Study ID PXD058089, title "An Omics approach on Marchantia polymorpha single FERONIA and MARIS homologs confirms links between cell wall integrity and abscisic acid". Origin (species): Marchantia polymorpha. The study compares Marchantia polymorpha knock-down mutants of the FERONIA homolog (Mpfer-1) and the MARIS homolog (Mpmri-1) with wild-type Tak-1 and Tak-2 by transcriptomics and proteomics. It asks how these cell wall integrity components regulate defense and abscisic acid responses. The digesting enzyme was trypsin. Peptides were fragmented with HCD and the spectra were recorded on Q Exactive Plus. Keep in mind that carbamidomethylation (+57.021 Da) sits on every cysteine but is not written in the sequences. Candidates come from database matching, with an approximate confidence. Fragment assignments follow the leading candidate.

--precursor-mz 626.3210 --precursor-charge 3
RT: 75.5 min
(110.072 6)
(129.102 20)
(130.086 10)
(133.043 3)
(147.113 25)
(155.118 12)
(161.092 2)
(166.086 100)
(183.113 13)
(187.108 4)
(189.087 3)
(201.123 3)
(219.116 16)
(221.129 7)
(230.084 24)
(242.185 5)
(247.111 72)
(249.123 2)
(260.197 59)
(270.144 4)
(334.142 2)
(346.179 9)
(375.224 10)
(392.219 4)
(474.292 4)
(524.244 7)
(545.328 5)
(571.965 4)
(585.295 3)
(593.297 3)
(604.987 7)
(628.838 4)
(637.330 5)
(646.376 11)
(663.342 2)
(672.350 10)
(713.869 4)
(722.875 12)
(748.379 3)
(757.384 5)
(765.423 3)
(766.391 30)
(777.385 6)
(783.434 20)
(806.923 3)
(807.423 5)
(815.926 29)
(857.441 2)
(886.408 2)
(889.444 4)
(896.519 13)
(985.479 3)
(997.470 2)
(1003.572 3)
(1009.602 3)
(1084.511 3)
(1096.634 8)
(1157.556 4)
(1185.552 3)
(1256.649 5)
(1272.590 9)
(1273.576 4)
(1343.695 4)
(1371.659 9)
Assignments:
147.113 y1 +K
260.197 y2 +L
375.224 y3 +D
474.292 y4 +V
545.328 y5 +A
646.376 y6 +T
783.434 y7 +H
392.219 y7²⁺
896.519 y8 +L
1009.602 y9 +L
1096.634 y10 +S
628.838 y11²⁺ +C
1343.695 y12 +S
672.350 y12²⁺
722.875 y13²⁺ +T
766.391 y14²⁺ +S
815.926 y15²⁺ +V
889.444 y16²⁺ +M(ox)
593.297 y16³⁺
247.111 b2 +VM(ox)
346.179 b3 +V
129.102 y1-H2O
130.086 y1-NH3
242.185 y2-H2O
765.423 y7-H2O
663.342 y12-H2O²⁺
713.869 y13-H2O²⁺
757.384 y14-H2O²⁺
806.923 y15-H2O²⁺
857.441 y16-CH4SO²⁺
183.113 b2-CH4SO
219.116 a2
604.987 p-CH4SO³⁺
161.092 internal ST-CO
187.108 internal VS
189.087 internal ST
201.123 internal SL
334.142 internal M(ox)VS
110.072 imm. H
133.043 imm. C(cam)
807.423 y15-H2O²⁺ isotope
Plausible peptides: {"VM(ox)VSTSCSLLHTAVDLK": "99%"}
Modified residues: oxidation on M2 | Elemental formula: C79H137N21O27S2 | Matched intensity: 67% | Backbone bonds with an ion: 16 of 16 | Residues the ladder does not order: none